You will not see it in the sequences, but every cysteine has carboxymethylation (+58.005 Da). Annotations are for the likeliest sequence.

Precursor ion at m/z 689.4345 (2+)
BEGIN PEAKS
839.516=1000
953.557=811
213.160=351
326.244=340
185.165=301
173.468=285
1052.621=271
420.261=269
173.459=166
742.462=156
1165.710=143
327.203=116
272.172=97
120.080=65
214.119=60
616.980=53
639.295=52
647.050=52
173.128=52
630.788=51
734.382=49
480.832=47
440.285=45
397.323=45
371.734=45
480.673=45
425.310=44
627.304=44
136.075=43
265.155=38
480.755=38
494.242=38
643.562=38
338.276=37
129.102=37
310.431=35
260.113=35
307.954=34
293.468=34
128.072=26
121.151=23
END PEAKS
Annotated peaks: {"272.172": "y2", "742.462": "y6", "371.734": "y6^2", "839.516": "y7", "420.261": "y7^2", "953.557": "y8", "1052.621": "y9", "1165.710": "y10", "213.160": "b2", "326.244": "b3", "425.310": "b4", "185.165": "a2", "214.119": "internal VN", "327.203": "internal LVN", "120.080": "immonium F"}
Call: LVLVNPPFLLPR [high]
Modified residues: none
Formula: C68H112N16O14
Calculated mass: 1376.8544 Da
Intensity explained: 74%
Precursor neutral mass: 1376.854 Da
Order not shown by the fragments: L1-V2, P7-L10, P11-R12

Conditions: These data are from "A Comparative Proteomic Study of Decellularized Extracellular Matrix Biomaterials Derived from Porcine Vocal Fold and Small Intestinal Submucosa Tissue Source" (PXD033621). Origin (species): Sus scrofa. The sample: material: vocal fold; treatment: decellularized. Cleaved with trypsin. The mass spectrometer used for acquisition was Orbitrap Fusion.